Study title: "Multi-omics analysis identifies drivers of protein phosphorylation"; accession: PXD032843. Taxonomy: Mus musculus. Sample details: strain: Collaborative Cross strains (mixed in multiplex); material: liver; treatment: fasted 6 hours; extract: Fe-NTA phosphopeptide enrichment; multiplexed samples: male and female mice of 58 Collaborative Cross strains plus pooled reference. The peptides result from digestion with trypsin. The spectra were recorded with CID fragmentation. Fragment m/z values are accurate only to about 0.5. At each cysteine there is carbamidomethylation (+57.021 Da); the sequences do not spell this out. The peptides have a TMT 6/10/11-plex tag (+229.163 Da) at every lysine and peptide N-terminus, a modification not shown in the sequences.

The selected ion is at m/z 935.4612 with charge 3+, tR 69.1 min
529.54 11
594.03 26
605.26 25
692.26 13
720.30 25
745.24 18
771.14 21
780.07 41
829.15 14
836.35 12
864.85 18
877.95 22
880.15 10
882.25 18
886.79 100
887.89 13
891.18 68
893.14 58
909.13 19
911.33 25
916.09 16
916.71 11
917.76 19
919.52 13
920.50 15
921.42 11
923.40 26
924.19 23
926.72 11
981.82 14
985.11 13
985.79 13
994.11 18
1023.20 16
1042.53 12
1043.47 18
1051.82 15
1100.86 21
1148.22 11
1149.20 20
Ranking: {"VITSDRSS[+79.9663]EVGTDEALDDTQK": "possible, 40%", "VITSDRS[+79.9663]SEVGTDEALDDTQK": "unlikely, 35%", "VITS[+79.9663]DRSSEVGTDEALDDTQK": "unlikely, 15%", "VIT[+79.9663]SDRSSEVGTDEALDDTQK": "unlikely, 5%"}
Positional isomers that this scan does not fully resolve.
Neutral mass: 2803.362 Da
Peak identities, taking the likeliest candidate:
529.54 11 n/a
594.03 26 b9-H3PO4^2
605.26 25 y3
692.26 13 b10^2
720.30 25 y4
745.24 18 b5
771.14 21 b12^2
780.07 41 b13-H3PO4^2
829.15 14 b13^2
836.35 12 n/a
864.85 18 n/a
877.95 22 n/a
880.15 10 b15-H3PO4^2
882.25 18 n/a
886.79 100 n/a
887.89 13 n/a
891.18 68 n/a
893.14 58 b14^2
909.13 19 y14^2
911.33 25 n/a
916.09 16 n/a
916.71 11 n/a
917.76 19 n/a
919.52 13 n/a
920.50 15 n/a
921.42 11 n/a
923.40 26 n/a
924.19 23 n/a
926.72 11 n/a
981.82 14 n/a
985.11 13 n/a
985.79 13 n/a
994.11 18 b17-H3PO4^2
1023.20 16 n/a
1042.53 12 n/a
1043.47 18 n/a
1051.82 15 n/a
1100.86 21 b18^2
1148.22 11 n/a
1149.20 20 n/a